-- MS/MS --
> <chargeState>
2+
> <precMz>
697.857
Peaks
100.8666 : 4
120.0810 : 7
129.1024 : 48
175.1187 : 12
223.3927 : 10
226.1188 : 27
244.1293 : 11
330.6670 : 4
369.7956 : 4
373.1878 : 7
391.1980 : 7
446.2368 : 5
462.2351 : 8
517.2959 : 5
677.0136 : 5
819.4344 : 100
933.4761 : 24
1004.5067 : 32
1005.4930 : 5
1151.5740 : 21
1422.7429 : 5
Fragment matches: 175.12 [y1 +R], 446.24 [y4 +AAE], 819.43 [y7 +PYL], 933.48 [y8 +N], 1004.51 [y9 +A], 1151.57 [y10 +F], 244.13 [b2 +DK], 391.20 [b3 +F], 462.24 [b4 +A], 226.12 [b2-H2O], 373.19 [b3-H2O], 120.08 [imm(F)]
Possible identities:
- DKFANPYLAAER - 99%
Formula: C63H95N17O19 | Calculated monoisotopic mass: 1393.6990 Da | Explained intensity: 74% | Bond coverage: 6 of 11 | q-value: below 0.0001 | Protein: Acetyl-CoA/ propionyl-CoA carboxylase, carboxyltransferase subunit (accB, A0A060HG54) | Residues: 463-474 | Taxon: Nitrososphaera viennensis | Measured neutral mass: 1393.699 Da | Residues whose order the peaks leave open: D1-K2, P6-L8, A9-E11

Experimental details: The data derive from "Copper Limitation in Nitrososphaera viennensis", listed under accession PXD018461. The sample material stems from Nitrososphaera viennensis EN76. Proteins were cut into peptides with trypsin. Measurements were performed with Q Exactive Plus as the instrument. Fragments with a clear isotope pattern were recalculated as singly charged ions.